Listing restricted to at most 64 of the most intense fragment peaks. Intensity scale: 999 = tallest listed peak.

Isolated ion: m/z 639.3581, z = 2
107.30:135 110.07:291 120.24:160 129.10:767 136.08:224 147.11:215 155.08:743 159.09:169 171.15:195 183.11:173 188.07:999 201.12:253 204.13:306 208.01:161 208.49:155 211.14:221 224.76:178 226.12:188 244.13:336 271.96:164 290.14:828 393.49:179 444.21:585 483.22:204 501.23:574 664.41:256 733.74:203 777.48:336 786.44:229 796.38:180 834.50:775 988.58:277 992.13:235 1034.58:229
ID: KDPPLLLGPGPSS, probability 90%
Mods: none | Elemental formula: C58H96N14O18 | Monoisotopic mass: 1276.7027 Da | Error: -0.8 ppm | Protein: Armadillo/beta-catenin-like repeat family protein, expressed (LOC_Os03g60780, Q852A6) | Taxon: Oryza sativa | Neutral mass: 1276.702 Da
Peak labels:
y3+ 290.14
b8+ 834.50
GP internal 155.08
y5+ 444.21
y6+ 501.23
b7+ 777.48
b2+ 244.13
b10+ 988.58
b6+ 664.41
y11+ 1034.58
PL internal 211.14
y6-H2O+ 483.22
b2-H2O+ 226.12

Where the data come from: Species of origin: Oryza sativa. Conditions of this sample: material: etiolated seedlings; treatment: ethylene; dose: 10 μL/L; time: 8 h ethylene, 2-day-old seedlings; extract: GFP-Trap immunoprecipitation. Cleavage enzyme: trypsin. Measured on Q Exactive.